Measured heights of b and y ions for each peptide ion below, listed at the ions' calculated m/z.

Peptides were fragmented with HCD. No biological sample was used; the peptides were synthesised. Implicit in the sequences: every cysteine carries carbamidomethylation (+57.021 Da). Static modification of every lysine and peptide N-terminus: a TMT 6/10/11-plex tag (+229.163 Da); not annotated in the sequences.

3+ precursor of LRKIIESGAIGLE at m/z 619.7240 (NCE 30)
148.060 35 y1
261.145 13 y2
318.166 6 y3
431.250 3 y4
541.894 1 b5++
606.416 3 b6++
649.932 1 b7++
678.442 6 b8++
713.961 47 b9++
770.503 35 b10++
799.014 100 b11++
855.556 18 b12++

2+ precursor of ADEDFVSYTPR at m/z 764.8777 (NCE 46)
175.119 22 y1
272.172 24 y2
301.207 11 b1
312.161 7 y5++
373.219 3 y3
416.234 29 b2
536.283 3 y4
545.277 10 b3
623.315 3 y5
660.304 100 b4
722.383 2 y6
807.372 37 b5
869.452 11 y7
906.441 9 b6
984.479 1 y8
993.473 4 b7
1113.521 3 y9

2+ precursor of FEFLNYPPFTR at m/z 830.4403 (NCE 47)
175.119 48 y1
276.167 10 y2
377.239 45 b1
423.235 3 y3
504.269 4 y8++
506.281 100 b2
520.288 13 y4
617.341 33 y5
653.350 72 b3
766.434 35 b4
780.404 6 y6
880.477 40 b5
894.447 4 y7
1007.531 2 y8
1043.540 3 b6
1154.599 3 y9
1283.642 1 y10

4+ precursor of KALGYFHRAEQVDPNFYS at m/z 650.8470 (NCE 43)
106.050 5 y1
269.113 15 y2
294.218 7 b1++
329.736 14 b2++
386.278 16 b3++
414.789 11 b4++
477.959 5 b8+++
496.321 12 b5++
501.638 2 b9+++
544.652 29 b10+++
569.855 7 b6++
587.338 35 b11+++
587.428 8 b1
620.361 10 b12+++
638.384 10 b7++
658.704 100 b13+++
691.055 4 b14+++
716.435 5 b8++
729.069 7 b15+++
816.475 13 b10++
880.504 12 b11++
930.038 3 b12++
987.552 30 b13++
991.634 2 b5
1093.100 5 b15++
1138.703 2 b6

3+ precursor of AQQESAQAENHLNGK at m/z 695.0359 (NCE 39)
301.207 11 b1
376.276 9 y1
399.245 16 y5++
429.266 13 b2
433.297 38 y2
456.267 6 y6++
520.788 3 y7++
547.340 100 y3
556.307 4 y8++
557.324 17 b3
660.424 60 y4
686.367 22 b4
699.370 4 y11++
712.342 15 b11++
768.884 3 b12++
773.399 18 b5
797.483 12 y5
825.905 2 b13++
844.436 22 b6
911.526 6 y6
972.495 21 b7
1040.569 3 y7
1043.532 10 b8
1111.606 3 y8
1172.574 14 b9
1286.617 20 b10

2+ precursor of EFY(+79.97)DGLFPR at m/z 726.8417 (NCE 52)
175.119 89 y1
272.172 59 y2
359.213 100 b1
419.240 12 y3
506.281 38 b2
532.324 5 y4
589.346 45 y5
704.373 4 y6
749.311 11 b3
864.338 29 b4
921.359 13 b5

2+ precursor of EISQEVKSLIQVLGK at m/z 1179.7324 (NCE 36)
359.213 43 b1
376.276 78 y1
433.297 100 y2
546.381 63 y3
687.387 31 b4
773.508 63 y5
816.430 33 b5
857.511 66 b11++
886.592 41 y6
900.572 35 y12++
907.045 55 b12++
915.498 33 b6
999.676 28 y7
1000.630 48 y14++
1086.708 43 y8
1272.756 33 b7
1472.872 35 b9
1714.015 24 b11

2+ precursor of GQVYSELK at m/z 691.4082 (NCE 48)
287.192 59 b1
376.276 29 y1
415.250 100 b2
489.360 14 y2
514.319 31 b3
548.316 1 y7++
618.402 3 y3
677.382 15 b4
705.434 6 y4
764.414 8 b5
868.498 3 y5
893.457 5 b6